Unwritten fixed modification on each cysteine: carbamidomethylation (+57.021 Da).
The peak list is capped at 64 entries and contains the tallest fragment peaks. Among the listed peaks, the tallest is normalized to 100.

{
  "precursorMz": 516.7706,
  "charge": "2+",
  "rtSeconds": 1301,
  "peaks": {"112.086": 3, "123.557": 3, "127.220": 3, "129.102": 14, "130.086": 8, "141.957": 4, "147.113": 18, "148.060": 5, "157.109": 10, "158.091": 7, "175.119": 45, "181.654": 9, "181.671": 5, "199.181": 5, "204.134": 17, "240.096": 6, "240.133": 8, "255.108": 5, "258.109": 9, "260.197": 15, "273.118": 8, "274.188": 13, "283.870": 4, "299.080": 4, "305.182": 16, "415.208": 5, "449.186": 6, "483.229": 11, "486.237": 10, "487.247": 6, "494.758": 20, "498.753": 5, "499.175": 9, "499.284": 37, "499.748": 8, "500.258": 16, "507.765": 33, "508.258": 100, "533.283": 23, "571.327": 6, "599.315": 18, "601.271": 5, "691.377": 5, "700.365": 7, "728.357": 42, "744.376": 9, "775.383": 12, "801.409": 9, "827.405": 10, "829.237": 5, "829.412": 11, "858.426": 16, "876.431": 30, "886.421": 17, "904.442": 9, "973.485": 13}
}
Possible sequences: {"REEALETGK": "99%"}
Modifications: none
Calculated mass: 1031.5247 Da
Precursor mass error: +1.8 ppm
Matched intensity: 49%
Bond coverage: 6 of 8
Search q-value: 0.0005
Organism: Mycobacterium tuberculosis
Order not shown by the fragments: E2-A4
Peak identities:
  147.113 y1
  204.134 y2
  305.182 y3
  876.431 y8
  486.237 b4
  599.315 b5
  728.357 b6
  829.412 b7
  415.208 b7(2+)
  886.421 b8
  129.102 y1-H2O
  130.086 y1-NH3
  858.426 y8-H2O
  700.365 a6
  801.409 a7
  507.765 precursor-H2O(2+)
  508.258 precursor-NH3(2+)
  112.086 imm(R-NH3)

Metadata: Material from Mycobacterium tuberculosis H37Rv was analysed. Cleavage enzyme: trypsin. Mass spectrometer used: Orbitrap Eclipse.